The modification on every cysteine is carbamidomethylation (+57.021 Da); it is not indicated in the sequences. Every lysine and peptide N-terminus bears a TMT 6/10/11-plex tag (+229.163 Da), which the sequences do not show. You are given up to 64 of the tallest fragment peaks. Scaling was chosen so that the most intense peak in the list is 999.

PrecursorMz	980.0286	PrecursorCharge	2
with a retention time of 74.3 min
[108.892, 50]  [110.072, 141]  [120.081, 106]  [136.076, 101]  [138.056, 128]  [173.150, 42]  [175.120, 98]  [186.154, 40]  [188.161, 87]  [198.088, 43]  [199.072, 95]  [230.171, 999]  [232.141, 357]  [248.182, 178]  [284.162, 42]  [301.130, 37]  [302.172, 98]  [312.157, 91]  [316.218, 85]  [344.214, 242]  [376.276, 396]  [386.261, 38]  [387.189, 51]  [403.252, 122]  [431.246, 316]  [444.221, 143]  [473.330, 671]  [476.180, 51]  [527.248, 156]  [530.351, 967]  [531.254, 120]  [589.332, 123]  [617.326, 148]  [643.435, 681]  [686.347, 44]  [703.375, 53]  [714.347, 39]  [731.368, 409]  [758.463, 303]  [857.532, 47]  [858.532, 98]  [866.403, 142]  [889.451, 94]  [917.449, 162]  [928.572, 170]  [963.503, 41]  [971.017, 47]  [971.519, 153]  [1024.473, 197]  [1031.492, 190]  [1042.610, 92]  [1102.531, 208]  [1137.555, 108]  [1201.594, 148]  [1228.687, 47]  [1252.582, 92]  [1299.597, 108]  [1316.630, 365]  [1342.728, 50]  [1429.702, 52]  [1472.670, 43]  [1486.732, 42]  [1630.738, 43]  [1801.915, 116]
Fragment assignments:
376.276 → y1 +K
473.330 → y2 +P
530.351 → y3 +G
643.435 → y4 +I
758.463 → y5 +D
857.532 → y6 +V
928.572 → y7 +A
1042.610 → y8 +N
1228.687 → y9 +W
1342.728 → y10 +N
344.214 → b1 +N
431.246 → b2 +S
617.326 → b3 +W
731.368 → b4 +N
917.449 → b5 +W
1031.492 → b6 +N
1102.531 → b7 +A
1201.594 → b8 +V
1316.630 → b9 +D
1429.702 → b10 +I
1486.732 → b11 +G
714.347 → b4-NH3
1299.597 → b9-NH3
316.218 → a1
403.252 → a2
589.332 → a3
703.375 → a4
889.451 → a5
971.017 → precursor-H2O 2+
971.519 → precursor-NH3 2+
301.130 → int WN
230.171 → intact tag
Peptide: NSWNWNAVDIGPK
Certainty: 99%
Mass error: +0.5 ppm
Intensity explained: 70%
Backbone bonds with an ion: 12 of 12
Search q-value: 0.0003
Source protein: Alpha-L-fucosidase (FUCA2, I3IVT2)
Protein positions: 135-147

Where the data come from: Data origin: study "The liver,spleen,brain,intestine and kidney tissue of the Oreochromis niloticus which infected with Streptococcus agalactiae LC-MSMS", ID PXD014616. The biological material was derived from Oreochromis niloticus niloticus. The proteins were cleaved with trypsin. Fragment spectra were generated by HCD and measured on Q Exactive.